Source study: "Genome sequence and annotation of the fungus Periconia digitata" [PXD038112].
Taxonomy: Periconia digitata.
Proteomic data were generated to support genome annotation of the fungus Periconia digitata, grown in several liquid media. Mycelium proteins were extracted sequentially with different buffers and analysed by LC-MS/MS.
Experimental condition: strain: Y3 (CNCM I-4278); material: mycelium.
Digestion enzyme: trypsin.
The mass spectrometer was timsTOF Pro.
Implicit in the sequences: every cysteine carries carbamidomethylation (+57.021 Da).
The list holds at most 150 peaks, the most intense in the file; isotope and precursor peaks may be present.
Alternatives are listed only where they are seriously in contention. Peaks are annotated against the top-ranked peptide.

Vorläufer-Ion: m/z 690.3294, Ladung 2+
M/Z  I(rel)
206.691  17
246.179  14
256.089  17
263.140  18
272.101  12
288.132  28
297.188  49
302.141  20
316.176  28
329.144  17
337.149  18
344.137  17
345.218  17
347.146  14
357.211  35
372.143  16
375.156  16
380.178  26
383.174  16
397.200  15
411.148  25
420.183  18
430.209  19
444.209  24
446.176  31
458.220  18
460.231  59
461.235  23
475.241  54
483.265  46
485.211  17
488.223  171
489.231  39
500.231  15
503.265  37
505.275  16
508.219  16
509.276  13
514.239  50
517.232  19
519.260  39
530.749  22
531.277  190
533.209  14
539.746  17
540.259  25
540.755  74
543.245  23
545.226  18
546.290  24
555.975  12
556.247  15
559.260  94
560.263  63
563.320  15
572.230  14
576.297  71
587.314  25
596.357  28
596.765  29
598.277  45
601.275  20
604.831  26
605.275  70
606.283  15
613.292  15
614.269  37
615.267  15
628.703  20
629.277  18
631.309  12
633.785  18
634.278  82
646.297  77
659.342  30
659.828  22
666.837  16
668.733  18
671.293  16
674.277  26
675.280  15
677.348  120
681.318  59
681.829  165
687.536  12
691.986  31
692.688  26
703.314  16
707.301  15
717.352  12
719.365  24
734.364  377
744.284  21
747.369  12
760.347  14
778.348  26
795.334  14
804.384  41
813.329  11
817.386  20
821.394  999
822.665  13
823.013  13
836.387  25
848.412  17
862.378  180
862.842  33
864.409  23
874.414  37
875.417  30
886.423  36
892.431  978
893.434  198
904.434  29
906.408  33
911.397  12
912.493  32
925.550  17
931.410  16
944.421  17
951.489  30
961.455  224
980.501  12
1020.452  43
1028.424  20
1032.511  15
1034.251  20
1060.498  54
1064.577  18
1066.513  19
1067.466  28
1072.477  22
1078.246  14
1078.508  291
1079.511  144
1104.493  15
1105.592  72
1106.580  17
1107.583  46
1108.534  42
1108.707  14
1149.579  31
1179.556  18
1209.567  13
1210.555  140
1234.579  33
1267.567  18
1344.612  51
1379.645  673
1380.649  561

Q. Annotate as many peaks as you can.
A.
329.14	internal NVD
458.22	y4-NH3
460.23	a4
461.24	a4 13C
475.24	y4
488.22	b4
489.23	b4 13C
530.75	y10-H2O(2+)
559.26	b5
560.26	b5 13C
576.30	y5
596.77	y11-NH3(2+)
605.28	y11(2+)
633.79	y12(2+)
646.30	b6
659.34	y6-H2O
677.35	y6
681.32	precursor-H2O(2+)
681.83	precursor-NH3(2+)
703.31	b7
734.36	y7
804.38	b8
821.39	y8
874.41	y9-H2O
875.42	y9-H2O 13C
892.43	y9
893.43	y9 13C
1060.50	y10-H2O
1078.51	y10
1079.51	y10 13C
1209.57	y11
1379.65	precursor
1380.65	precursor 13C

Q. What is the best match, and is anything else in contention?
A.
* LGMWASGTTNVDK	0.99

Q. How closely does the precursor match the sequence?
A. We calculate m/z 690.3348, so the error is -7.9 ppm.

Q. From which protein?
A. Uncharacterized protein (PDIGIT_LOCUS15482, A0A9W4XZE0), residues 95 to 107.